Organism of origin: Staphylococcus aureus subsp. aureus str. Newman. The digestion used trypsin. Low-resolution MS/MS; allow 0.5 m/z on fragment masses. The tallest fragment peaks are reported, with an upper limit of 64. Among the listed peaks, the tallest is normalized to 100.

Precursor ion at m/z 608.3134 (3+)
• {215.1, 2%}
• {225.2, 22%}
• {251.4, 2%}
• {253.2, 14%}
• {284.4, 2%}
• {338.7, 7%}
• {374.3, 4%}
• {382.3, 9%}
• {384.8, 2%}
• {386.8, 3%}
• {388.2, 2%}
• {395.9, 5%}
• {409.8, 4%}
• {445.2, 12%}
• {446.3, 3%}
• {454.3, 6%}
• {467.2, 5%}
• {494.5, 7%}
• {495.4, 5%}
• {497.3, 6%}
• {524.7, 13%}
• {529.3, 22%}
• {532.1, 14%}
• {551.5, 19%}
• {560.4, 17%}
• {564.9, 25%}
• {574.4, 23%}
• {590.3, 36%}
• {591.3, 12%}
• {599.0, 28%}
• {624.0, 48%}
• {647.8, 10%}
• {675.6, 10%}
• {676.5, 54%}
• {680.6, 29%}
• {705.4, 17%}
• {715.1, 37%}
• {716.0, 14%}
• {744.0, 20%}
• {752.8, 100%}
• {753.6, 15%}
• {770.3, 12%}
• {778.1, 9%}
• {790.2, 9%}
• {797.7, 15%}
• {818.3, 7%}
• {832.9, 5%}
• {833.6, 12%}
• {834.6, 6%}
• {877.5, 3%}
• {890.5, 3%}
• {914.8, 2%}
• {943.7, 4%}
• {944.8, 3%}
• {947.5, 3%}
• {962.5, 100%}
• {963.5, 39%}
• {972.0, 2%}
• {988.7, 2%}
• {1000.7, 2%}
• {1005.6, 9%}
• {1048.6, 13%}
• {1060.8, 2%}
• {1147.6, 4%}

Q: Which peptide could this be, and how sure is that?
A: {"LSHFSFVDDVFFINK[Label:13C(6)15N(2)]": "99%"}

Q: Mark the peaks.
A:
- y2-H2O, 251.4
- y3, 382.3
- b7++, 409.8
- b9++, 524.7
- y4, 529.3
- b10++, 574.4
- b11++, 647.8
- y5, 676.5
- b13++, 778.1
- b7, 818.3
- y7, 890.5
- y8, 1005.6
- b9, 1048.6
- b10, 1147.6